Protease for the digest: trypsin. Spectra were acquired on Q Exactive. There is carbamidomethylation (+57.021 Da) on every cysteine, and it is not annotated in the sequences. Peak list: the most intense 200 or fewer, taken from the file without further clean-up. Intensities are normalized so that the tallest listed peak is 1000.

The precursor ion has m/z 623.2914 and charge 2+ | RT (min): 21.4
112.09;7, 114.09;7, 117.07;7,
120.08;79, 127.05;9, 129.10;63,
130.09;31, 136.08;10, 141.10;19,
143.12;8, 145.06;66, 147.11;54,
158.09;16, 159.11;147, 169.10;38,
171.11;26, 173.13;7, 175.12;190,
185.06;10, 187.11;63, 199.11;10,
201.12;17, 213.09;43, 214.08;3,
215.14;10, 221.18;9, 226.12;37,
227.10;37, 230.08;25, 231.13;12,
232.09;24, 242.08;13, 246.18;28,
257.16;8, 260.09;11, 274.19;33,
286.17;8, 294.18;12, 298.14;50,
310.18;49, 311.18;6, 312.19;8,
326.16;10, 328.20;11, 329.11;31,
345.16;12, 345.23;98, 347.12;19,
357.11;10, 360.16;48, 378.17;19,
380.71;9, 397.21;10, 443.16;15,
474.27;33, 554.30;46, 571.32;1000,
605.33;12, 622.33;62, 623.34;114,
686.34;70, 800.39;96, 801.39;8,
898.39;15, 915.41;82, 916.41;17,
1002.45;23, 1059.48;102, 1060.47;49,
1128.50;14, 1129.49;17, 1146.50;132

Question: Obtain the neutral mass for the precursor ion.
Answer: 1244.568 Da, where the mass equals 2 times (m/z − 1.00728).

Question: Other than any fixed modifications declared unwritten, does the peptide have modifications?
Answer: No, none to report.

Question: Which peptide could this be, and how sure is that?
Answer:
1. VSGSDNDPEAVR (confidence 0.99)

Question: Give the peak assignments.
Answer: 112.09 Imm-R-NH3, 117.07 internal SG-CO, 127.05 internal SG-H2O, 143.12 internal AV-CO, 145.06 internal SG, 158.09 y1-NH3, 159.11 a2, 169.10 b2-H2O, 171.11 internal AV, 175.12 y1, 187.11 b2, 199.11 internal PE-CO, 213.09 internal DP, 214.08 internal SGS-H2O, 226.12 b3-H2O, 227.10 internal PE, 230.08 internal DN, 232.09 internal SGS, 242.08 internal GSD-H2O, 257.16 y2-NH3, 260.09 internal GSD, 274.19 y2, 298.14 internal PEA, 328.20 y3-NH3, 345.23 y3, 347.12 internal SGSD, 397.21 internal PEAV, 474.27 y4, 554.30 y5-NH3, 571.32 y5, 686.34 y6, 800.39 y7, 898.39 y8-NH3, 915.41 y8, 916.41 y8 isotope, 1002.45 y9, 1059.48 y10, 1128.50 y11-H2O, 1129.49 y11-NH3, 1146.50 y11

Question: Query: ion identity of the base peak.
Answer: m/z 571.32 is assigned as y5, that is, the last 5 residues (PEAVR), charge 1+.